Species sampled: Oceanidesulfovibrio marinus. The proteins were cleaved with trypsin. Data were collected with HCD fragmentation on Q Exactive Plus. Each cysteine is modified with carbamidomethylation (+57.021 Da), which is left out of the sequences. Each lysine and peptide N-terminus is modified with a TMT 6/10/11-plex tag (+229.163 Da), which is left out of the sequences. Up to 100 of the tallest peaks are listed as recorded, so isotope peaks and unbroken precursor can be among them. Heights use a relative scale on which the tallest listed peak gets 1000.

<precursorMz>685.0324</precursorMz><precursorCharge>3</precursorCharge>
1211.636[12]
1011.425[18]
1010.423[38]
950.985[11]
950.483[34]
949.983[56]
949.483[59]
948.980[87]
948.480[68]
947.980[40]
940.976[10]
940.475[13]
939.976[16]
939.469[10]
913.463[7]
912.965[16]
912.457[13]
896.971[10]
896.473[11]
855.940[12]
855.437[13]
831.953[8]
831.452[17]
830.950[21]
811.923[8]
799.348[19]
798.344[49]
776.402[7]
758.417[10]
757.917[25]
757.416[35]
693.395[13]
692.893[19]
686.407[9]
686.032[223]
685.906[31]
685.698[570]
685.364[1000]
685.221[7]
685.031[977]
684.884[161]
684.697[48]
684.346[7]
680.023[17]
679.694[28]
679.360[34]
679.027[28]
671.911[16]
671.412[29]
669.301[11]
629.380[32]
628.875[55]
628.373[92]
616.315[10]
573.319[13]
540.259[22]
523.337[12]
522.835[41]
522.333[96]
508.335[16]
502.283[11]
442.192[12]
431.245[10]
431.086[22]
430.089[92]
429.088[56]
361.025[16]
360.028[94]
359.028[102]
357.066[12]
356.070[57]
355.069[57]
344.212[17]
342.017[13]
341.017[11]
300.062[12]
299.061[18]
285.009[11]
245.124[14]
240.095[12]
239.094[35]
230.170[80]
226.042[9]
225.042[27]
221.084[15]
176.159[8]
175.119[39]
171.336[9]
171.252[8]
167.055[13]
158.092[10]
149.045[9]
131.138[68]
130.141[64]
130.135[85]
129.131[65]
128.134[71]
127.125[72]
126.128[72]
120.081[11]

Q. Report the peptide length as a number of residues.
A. 14 amino acid residues.

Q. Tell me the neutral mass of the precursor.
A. With 1.00728 as the proton mass, (m/z − 1.00728) × 3 = 2052.075 Da.

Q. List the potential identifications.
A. NSAALKPDEEFMSR
Confidence in the match: very high, 99%

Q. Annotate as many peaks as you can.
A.
  685.364 p^3 iso1
  685.031 p^3
  685.698 p^3 iso2
  686.032 p^3 iso3
  522.333 b6^2
  628.373 b8^2
  130.135 tag reporter
  230.170 whole tag
  126.128 tag reporter
  127.125 tag reporter
  128.134 tag reporter
  131.138 tag reporter
  129.131 tag reporter
  130.141 tag reporter
  628.875 b8^2 iso1
  798.344 y6
  522.835 b6^2 iso1
  175.119 y1
  1010.423 y8
  757.416 b10^2
  679.360 p-H2O^3 iso1
  629.380 b8^2 iso2
  679.027 p-H2O^3
  679.694 p-H2O^3 iso2
  757.917 b10^2 iso1
  540.259 y4
  830.950 b11^2
  692.893 b9^2
  799.348 y6 iso1
  1011.425 y8 iso1
  680.023 p-H2O^3 iso3
  831.452 b11^2 iso1
  344.212 b1
  245.124 y2-NH3
  573.319 b4
  855.437 y13^2
  693.395 b9^2 iso1
  523.337 b6^2 iso2
  855.940 y13^2 iso1
  669.301 y5
  896.473 b12^2
  120.081 immonium F
  502.283 b3
  158.092 y1-NH3
  896.971 b12^2 iso1
  431.245 b2
  758.417 b10^2 iso2
  811.923 y12^2
  831.953 b11^2 iso2
  776.402 y11^2

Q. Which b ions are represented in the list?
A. b1, b2, b3, b4, b6, b8, b9, b10, b11 and b12.